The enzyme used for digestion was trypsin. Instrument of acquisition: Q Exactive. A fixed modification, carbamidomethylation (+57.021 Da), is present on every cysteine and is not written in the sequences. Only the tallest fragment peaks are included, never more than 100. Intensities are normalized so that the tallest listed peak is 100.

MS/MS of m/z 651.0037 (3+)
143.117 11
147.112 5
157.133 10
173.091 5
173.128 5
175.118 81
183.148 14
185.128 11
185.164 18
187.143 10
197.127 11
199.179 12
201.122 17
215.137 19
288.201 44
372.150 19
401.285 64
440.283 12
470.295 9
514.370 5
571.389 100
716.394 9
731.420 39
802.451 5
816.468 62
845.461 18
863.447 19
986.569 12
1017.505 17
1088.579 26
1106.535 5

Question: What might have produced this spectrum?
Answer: KLLDYTEAGDNCGLLLR (0.99)

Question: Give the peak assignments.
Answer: y1+ at 175.118, y2+ at 288.201, y3+ at 401.285, b4+ at 470.295, y4+ at 514.370, y5+ at 571.389, b6-H2O+ at 716.394, y6+ at 731.420, y7+ at 845.461, b7+ at 863.447, y9+ at 1017.505, b10+ at 1106.535